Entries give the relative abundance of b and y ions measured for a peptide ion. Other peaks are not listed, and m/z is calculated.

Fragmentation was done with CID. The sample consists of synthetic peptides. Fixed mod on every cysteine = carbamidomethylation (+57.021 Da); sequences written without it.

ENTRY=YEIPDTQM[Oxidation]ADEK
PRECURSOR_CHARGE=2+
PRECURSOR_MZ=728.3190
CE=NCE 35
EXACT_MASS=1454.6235
idx	ProductMz	relative abundance	annotation
1	276.155	31	y2
2	293.113	330	b2
3	369.160	1	y6^2
4	391.182	10	y3
5	406.197	163	b3
6	419.684	1	y7^2
7	462.219	9	y4
8	477.198	2	y8^2
9	503.250	9	b4
10	525.724	285	y9^2
11	582.266	371	y10^2
12	609.255	18	y5
13	618.277	15	b5
14	646.787	15	y11^2
15	719.325	216	b6
16	737.313	14	y6
17	838.361	31	y7
18	847.383	12	b7
19	953.388	25	y8
20	994.419	9	b8
21	1050.441	999	y9
22	1065.456	22	b9
23	1163.525	65	y10
24	1180.483	32	b10
25	1292.568	2	y11
26	1309.525	13	b11
END

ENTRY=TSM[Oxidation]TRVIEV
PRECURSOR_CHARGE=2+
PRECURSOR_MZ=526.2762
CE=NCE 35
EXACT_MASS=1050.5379
idx	ProductMz	relative abundance	annotation
1	189.087	19	b2
2	247.129	130	y2
3	297.139	1	b5^2
4	308.195	1	y5^2
5	336.122	5	b3
6	346.673	8	b6^2
7	358.719	1	y6^2
8	360.213	46	y3
9	403.215	67	b7^2
10	432.236	43	y7^2
11	437.170	17	b4
12	467.737	999	b8^2
13	475.752	49	y8^2
14	593.271	69	b5
15	615.382	16	y5
16	692.340	150	b6
17	716.430	50	y6
18	805.424	694	b7
19	863.466	70	y7
20	934.466	115	b8
21	950.498	5	y8
END

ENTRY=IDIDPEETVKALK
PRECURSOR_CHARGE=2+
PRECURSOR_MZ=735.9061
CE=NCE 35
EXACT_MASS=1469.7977
idx	ProductMz	relative abundance	annotation
1	229.118	69	b2
2	260.197	12	y2
3	330.226	12	y6^2
4	331.234	26	y3
5	342.202	20	b3
6	457.229	229	b4
7	459.269	30	y8^2
8	459.329	30	y4
9	507.795	592	y9^2
10	554.282	10	b5
11	558.397	20	y5
12	565.309	199	y10^2
13	606.311	18	b11^2
14	621.851	730	y11^2
15	659.445	94	y6
16	662.853	30	b12^2
17	679.364	202	y12^2
18	683.325	42	b6
19	788.488	78	y7
20	812.367	35	b7
21	917.530	38	y8
22	1012.483	33	b9
23	1014.583	999	y9
24	1129.610	152	y10
25	1140.578	20	b10
26	1211.615	54	b11
27	1242.694	29	y11
28	1324.699	59	b12
29	1357.721	12	y12
END

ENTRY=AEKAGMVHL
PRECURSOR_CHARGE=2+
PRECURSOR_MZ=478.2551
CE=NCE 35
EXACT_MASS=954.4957
idx	ProductMz	relative abundance	annotation
1	200.613	12	b4^2
2	201.087	102	b2
3	229.124	5	b5^2
4	250.138	5	y4^2
5	269.161	285	y2
6	278.649	1	y5^2
7	294.644	9	b6^2
8	329.182	75	b3
9	344.178	2	b7^2
10	368.229	135	y3
11	400.219	251	b4
12	412.708	999	b8^2
13	442.737	58	y8^2
14	457.241	38	b5
15	499.270	54	y4
16	556.291	559	y5
17	588.281	68	b6
18	627.328	927	y6
19	687.349	352	b7
20	755.423	323	y7
21	824.408	35	b8
22	884.466	6	y8
END

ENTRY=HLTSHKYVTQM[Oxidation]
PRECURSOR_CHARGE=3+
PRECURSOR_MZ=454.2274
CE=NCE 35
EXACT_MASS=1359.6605
idx	ProductMz	relative abundance	annotation
1	166.053	213	y1
2	176.603	2	b3^2
3	220.119	1	b4^2
4	251.150	48	b2
5	288.648	62	b5^2
6	294.112	26	y2
7	352.696	88	b6^2
8	393.197	29	y6^2
9	395.159	86	y3
10	434.227	168	b7^2
11	439.230	242	b4
12	461.726	18	y7^2
13	483.761	260	b8^2
14	494.228	7	y4
15	505.242	6	y8^2
16	534.285	197	b9^2
17	555.766	18	y9^2
18	576.289	46	b5
19	598.315	999	b10^2
20	612.308	21	y10^2
21	657.291	20	y5
22	704.384	3	b6
23	785.386	16	y6
24	1009.477	2	y8
25	1067.563	4	b9
END

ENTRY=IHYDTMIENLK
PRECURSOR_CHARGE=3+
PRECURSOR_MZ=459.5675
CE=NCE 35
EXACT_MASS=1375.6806
idx	ProductMz	relative abundance	annotation
1	147.113	12	y1
2	251.150	7	b2
3	252.145	12	y4^2
4	260.197	12	y2
5	265.124	11	b4^2
6	308.687	509	y5^2
7	315.648	70	b5^2
8	374.207	291	y6^2
9	374.240	291	y3
10	381.168	202	b6^2
11	414.214	16	b3
12	424.731	24	y7^2
13	437.710	502	b7^2
14	482.244	4	y8^2
15	502.231	40	b8^2
16	503.282	689	y4
17	529.241	24	b4
18	559.253	16	b9^2
19	615.795	14	b10^2
20	616.366	999	y5
21	630.288	276	b5
22	632.306	20	y10^2
23	747.407	48	y6
24	761.329	407	b6
25	874.413	11	b7
26	1003.455	1	b8
END

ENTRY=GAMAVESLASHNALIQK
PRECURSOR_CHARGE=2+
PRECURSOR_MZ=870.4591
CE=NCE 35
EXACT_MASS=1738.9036
idx	ProductMz	relative abundance	annotation
1	260.106	22	b3
2	275.171	97	y2
3	331.143	94	b4
4	388.255	186	y3
5	430.212	90	b5
6	491.277	14	y9^2
7	501.340	146	y4
8	559.254	73	b6
9	572.377	86	y5
10	591.336	61	y11^2
11	620.293	237	b13^2
12	646.286	58	b7
13	655.857	97	y12^2
14	676.835	137	b14^2
15	686.420	333	y6
16	705.391	153	y13^2
17	733.377	39	b15^2
18	740.910	110	y14^2
19	759.371	83	b8
20	797.406	71	b16^2
21	806.430	321	y15^2
22	823.478	388	y7
23	830.408	125	b9
24	841.948	310	y16^2
25	910.510	822	y8
26	917.440	37	b10
27	981.548	999	y9
28	1054.499	125	b11
29	1094.632	357	y10
30	1168.542	118	b12
31	1181.664	657	y11
32	1239.579	376	b13
33	1310.706	496	y12
34	1352.663	660	b14
35	1409.775	177	y13
36	1465.747	951	b15
37	1480.812	33	y14
38	1593.805	173	b16
39	1611.852	32	y15
END

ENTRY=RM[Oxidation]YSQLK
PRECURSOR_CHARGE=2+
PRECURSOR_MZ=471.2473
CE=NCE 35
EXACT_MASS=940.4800
idx	ProductMz	relative abundance	annotation
1	147.113	291	y1
2	238.147	49	y4^2
3	260.197	157	y2
4	277.623	45	b4^2
5	304.144	32	b2
6	341.652	34	b5^2
7	388.255	70	y3
8	393.197	285	y6^2
9	398.195	170	b6^2
10	467.207	6	b3
11	475.287	22	y4
12	554.239	214	b4
13	638.351	51	y5
14	682.298	752	b5
15	785.386	109	y6
16	795.382	999	b6
END

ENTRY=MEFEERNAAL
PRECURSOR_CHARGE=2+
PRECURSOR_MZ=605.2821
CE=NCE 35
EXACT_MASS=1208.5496
idx	ProductMz	relative abundance	annotation
1	203.139	123	y2
2	261.090	240	b2
3	274.176	19	y3
4	337.185	2	y6^2
5	388.219	33	y4
6	408.159	96	b3
7	411.676	5	b6^2
8	468.698	23	b7^2
9	475.241	170	y8^2
10	504.216	415	b8^2
11	537.201	75	b4
12	539.735	999	b9^2
13	539.762	999	y9^2
14	544.320	113	y5
15	666.244	39	b5
16	673.363	146	y6
17	802.405	142	y7
18	822.345	109	b6
19	936.388	43	b7
20	949.474	417	y8
21	1007.425	284	b8
22	1078.462	137	b9
23	1078.516	137	y9
END

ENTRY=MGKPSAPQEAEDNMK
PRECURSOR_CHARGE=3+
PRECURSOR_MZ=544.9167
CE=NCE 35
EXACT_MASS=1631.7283
idx	ProductMz	relative abundance	annotation
1	159.086	5	b3^2
2	189.069	20	b2
3	207.612	3	b4^2
4	251.128	6	b5^2
5	254.115	6	y4^2
6	278.153	25	y2
7	317.164	151	b3
8	335.173	127	b7^2
9	354.155	44	y6^2
10	392.196	53	y3
11	399.202	577	b8^2
12	414.217	36	b4
13	418.676	49	y7^2
14	463.724	563	b9^2
15	499.242	359	b10^2
16	501.249	107	b5
17	507.223	255	y4
18	531.232	999	y9^2
19	563.763	62	b11^2
20	566.751	29	y10^2
21	572.286	726	b6
22	610.267	64	y11^2
23	621.277	51	b12^2
24	636.266	464	y5
25	658.793	297	y12^2
26	669.339	65	b7
27	678.298	14	b13^2
28	707.303	574	y6
29	722.840	132	y13^2
30	751.351	982	y14^2
31	797.397	99	b8
32	836.345	531	y7
33	926.440	28	b9
34	964.404	53	y8
35	997.477	8	b10
36	1061.457	14	y9
37	1126.520	2	b11
38	1219.526	7	y11
39	1316.579	1	y12
END

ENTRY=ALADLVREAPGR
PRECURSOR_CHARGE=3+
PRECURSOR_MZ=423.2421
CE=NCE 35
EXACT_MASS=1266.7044
idx	ProductMz	relative abundance	annotation
1	165.100	1	y3^2
2	175.119	1	y1
3	185.128	73	b2
4	200.619	1	y4^2
5	232.140	1	y2
6	256.166	9	b3
7	265.140	1	y5^2
8	329.193	52	y3
9	343.191	12	y6^2
10	370.227	15	b7^2
11	371.193	6	b4
12	392.725	23	y7^2
13	400.230	28	y4
14	434.748	9	b8^2
15	449.267	23	y8^2
16	470.267	41	b9^2
17	484.277	7	b5
18	506.780	56	y9^2
19	529.273	8	y5
20	542.299	999	y10^2
21	583.345	4	b6
22	598.841	29	y11^2
23	685.374	1	y6
24	739.446	1	b7
25	868.489	4	b8
26	897.526	1	y8
27	939.526	1	b9
END

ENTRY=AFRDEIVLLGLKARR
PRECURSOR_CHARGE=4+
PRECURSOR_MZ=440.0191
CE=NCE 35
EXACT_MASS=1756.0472
idx	ProductMz	relative abundance	annotation
1	166.114	1	y2^2
2	175.119	14	y1
3	188.111	1	b3^2
4	201.632	4	y3^2
5	215.150	3	y5^3
6	219.113	3	b2
7	234.157	1	y6^3
8	245.624	7	b4^2
9	265.680	8	y4^2
10	271.852	38	y7^3
11	310.145	155	b5^2
12	322.222	16	y5^2
13	331.220	2	y2
14	350.732	626	y6^2
15	366.687	82	b6^2
16	375.214	8	b3
17	423.278	10	y11^3
18	461.621	1	y12^3
19	472.764	67	b8^2
20	476.285	1	b13^3
21	490.241	9	b4
22	513.654	999	y13^3
23	528.319	10	b14^3
24	529.306	28	b9^2
25	530.352	10	y4
26	557.816	30	b10^2
27	562.677	112	y14^3
28	569.893	23	y10^2
29	614.358	4	b11^2
30	619.283	106	b5
31	634.414	8	y11^2
32	643.436	2	y5
33	678.406	1	b12^2
34	691.928	1	y12^2
35	700.458	3	y6
36	732.367	242	b6
37	813.542	3	y7
38	831.436	97	b7
39	926.626	1	y8
40	944.520	43	b8
41	1057.604	1	b9
42	1114.625	1	b10
END